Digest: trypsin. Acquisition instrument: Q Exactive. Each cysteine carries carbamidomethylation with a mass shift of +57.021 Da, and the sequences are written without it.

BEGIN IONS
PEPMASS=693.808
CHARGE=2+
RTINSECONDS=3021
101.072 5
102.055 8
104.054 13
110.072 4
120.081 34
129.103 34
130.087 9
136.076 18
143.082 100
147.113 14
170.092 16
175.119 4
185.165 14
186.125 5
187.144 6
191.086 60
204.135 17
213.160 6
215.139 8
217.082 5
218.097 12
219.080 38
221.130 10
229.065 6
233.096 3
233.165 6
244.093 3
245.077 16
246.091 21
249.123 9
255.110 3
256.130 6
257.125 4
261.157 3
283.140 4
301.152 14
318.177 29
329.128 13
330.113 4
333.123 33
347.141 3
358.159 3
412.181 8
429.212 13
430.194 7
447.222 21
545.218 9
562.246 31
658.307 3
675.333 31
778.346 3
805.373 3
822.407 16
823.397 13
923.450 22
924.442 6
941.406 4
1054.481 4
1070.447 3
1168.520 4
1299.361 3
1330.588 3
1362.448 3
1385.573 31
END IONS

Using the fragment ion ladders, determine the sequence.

The precursor's neutral mass is 1385.601 Da, given m/z 693.808 and charge 2+.

Starting from water plus a proton (19.018), the y series reads from the C-terminus:
y1 147.113: +128.095 = K
y2 204.135: +57.022 = G
y3 318.177: +114.042 = N
y4 447.222: +129.045 = E
y5 562.246: +115.024 = D
y6 675.333: +113.087 = L/I
y7 822.407: +147.074 = F
y8 923.450: +101.043 = T
y9 1054.481: +131.031 = M
y10 1168.520: +114.039 = N
From the end of the y ladder to the whole peptide (MH+): 218.09 = a gap, perhaps A + F, or A + M(+15.99), or M + S

b ions, from the N-terminus, starting at a proton (1.007):
b2 219.080: +218.073 = a gap, perhaps A + M(+15.99), or M + S
b3 333.123: +114.043 = N

These singly charged ions give only part of the sequence: [218.073 Da]NMTFLDENGK. I and L are not distinguished.

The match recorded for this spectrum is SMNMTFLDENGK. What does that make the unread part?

- SM: calculated 218.073, observed 218.073
Total: 1385.596 Da calculated, 1385.601 Da from the precursor.

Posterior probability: 0.99
Assigned peaks: {"102.055": "imm. E", "104.054": "imm. M", "120.081": "imm. F", "129.103": "y1-H2O+", "130.087": "y1-NH3+", "147.113": "y1+", "186.125": "y2-H2O+", "191.086": "a2+", "204.135": "y2+", "217.082": "int. DE-CO", "218.097": "int. MN-CO", "219.080": "b2+", "221.130": "int. TF-CO", "233.096": "int. MT", "244.093": "int. EN", "245.077": "int. DE", "246.091": "int. MN", "249.123": "int. TF", "301.152": "y3-NH3+", "318.177": "y3+", "329.128": "int. NMT-H2O", "333.123": "b3+", "347.141": "int. NMT", "358.159": "int. LDE", "429.212": "y4-H2O+", "430.194": "y4-NH3+", "447.222": "y4+", "545.218": "y5-NH3+", "562.246": "y5+", "658.307": "y6-NH3+", "675.333": "y6+", "805.373": "y7-NH3+", "822.407": "y7+", "923.450": "y8+", "1054.481": "y9+", "1168.520": "y10+"}